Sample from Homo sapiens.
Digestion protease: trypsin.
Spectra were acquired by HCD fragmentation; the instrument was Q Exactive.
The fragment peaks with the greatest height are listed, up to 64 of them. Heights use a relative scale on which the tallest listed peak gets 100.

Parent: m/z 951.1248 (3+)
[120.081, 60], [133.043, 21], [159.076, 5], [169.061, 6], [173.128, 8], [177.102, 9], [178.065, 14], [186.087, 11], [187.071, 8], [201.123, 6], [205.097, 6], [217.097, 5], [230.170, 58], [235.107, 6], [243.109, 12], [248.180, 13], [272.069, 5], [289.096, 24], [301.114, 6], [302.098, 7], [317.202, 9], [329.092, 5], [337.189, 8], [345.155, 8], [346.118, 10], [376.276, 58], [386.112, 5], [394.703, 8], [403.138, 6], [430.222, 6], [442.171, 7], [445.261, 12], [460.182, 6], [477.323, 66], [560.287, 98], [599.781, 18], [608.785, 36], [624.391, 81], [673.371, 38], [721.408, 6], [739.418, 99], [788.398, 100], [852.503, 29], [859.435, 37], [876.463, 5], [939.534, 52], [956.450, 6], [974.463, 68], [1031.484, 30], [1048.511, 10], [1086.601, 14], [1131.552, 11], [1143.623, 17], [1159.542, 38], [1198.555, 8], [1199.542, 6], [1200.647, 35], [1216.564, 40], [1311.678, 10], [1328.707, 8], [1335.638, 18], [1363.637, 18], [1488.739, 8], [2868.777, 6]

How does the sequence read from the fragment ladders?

Charge 3+ and m/z 951.1248 put the neutral mass of the precursor at 2850.353 Da.

y series (read from the C-terminus; start 19.018, water plus a proton):
y1 376.276: +357.258 = K(+229.16)
y2 477.323: +101.047 = T
y3 624.391: +147.068 = F
y4 739.418: +115.027 = D
y5 852.503: +113.085 = L/I
y6 939.534: +87.031 = S
y7 1086.601: +147.067 = F
y8 1143.623: +57.022 = G
y9 1200.647: +57.024 = G
y10 1328.707: +128.060 = Q
y11 1488.739: +160.032 = C(+57.02)
MH+ exceeds the last y ion by 1362.62, corresponding to an unresolved gap

The b ions, taken from the N-terminus, build up from a proton (1.007):
b1 317.202: +316.195 = S with the terminal +229.16
b2 445.261: +128.059 = Q
b3 560.287: +115.026 = D
b4 673.371: +113.084 = L/I
b5 788.398: +115.027 = D
b6 859.435: +71.037 = A
b7 974.463: +115.028 = D
b8 1031.484: +57.021 = G
b9 1159.542: +128.058 = Q
b10 1216.564: +57.022 = G
b11 1363.637: +147.073 = F

The peptide in the match is (tmt)-SQDIDADGQGFC(cam)QGGFSIDFTK(tmt), at 2850.354 Da by calculation. Telling L from I takes more than these masses.

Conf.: very strong
Interpreted peaks: immonium F (120.081); immonium C(cam) (133.043); internal DA-CO (159.076); internal SI-CO (173.128); internal GF-CO (177.102); internal GQ (186.087); internal DA (187.071); internal SI (201.123); internal GF (205.097); internal FS-H2O (217.097); whole tag (230.170); internal FS (235.107); internal GQG (243.109); internal C(cam)Q (289.096); internal DGQ (301.114); internal DAD (302.098); b1 (317.202); internal C(cam)QG (346.118); y1 (376.276); internal C(cam)QGG (403.138); b2 (445.261); y2 (477.323); b3 (560.287); y3 (624.391); b4 (673.371); y4-H2O (721.408); y4 (739.418); b5 (788.398); y5 (852.503); b6 (859.435); y6 (939.534); b7-H2O (956.450); b7 (974.463); b8 (1031.484); y7 (1086.601); a9 (1131.552); y8 (1143.623); b9 (1159.542); b10-H2O (1198.555); b10-NH3 (1199.542); y9 (1200.647); b10 (1216.564); y10-NH3 (1311.678); y10 (1328.707); a11 (1335.638); b11 (1363.637); y11 (1488.739)